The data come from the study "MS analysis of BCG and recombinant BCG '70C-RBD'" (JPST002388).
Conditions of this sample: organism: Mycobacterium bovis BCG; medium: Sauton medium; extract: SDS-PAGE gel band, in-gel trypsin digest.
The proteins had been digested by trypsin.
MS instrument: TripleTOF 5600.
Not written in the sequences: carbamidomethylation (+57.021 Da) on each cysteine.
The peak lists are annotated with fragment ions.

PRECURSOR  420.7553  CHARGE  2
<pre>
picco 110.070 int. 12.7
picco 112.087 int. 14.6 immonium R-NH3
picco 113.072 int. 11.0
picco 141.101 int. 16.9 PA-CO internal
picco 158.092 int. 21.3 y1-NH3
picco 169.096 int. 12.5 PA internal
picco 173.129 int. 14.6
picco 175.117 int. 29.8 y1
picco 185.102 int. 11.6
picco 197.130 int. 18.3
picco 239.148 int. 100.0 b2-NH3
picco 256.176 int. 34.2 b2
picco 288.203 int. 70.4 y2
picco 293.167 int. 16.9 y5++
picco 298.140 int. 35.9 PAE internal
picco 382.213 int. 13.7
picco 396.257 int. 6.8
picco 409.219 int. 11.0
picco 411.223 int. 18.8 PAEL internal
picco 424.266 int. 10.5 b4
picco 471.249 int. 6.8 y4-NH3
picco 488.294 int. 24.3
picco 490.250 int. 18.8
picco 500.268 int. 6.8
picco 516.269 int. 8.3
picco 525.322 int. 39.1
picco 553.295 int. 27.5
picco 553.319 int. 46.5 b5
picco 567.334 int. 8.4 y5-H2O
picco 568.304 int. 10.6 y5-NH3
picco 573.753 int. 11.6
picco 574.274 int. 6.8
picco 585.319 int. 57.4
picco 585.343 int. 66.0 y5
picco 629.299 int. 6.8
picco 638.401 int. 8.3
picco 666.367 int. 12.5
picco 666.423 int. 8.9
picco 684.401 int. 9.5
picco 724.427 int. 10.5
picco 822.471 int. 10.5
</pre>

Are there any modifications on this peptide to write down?
No reportable modification.

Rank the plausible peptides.
VRPAELR 0.90

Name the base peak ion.
The peak at m/z 239.148 is b2-NH3: the first 2 residues (VR), charge 1+ after loss of ammonia.

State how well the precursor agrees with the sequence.
Using the theoretical m/z of 420.7561, one obtains an error of -2.0 ppm.

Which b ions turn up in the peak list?
b2, b4 and b5.

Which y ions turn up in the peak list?
y1, y2 and y5.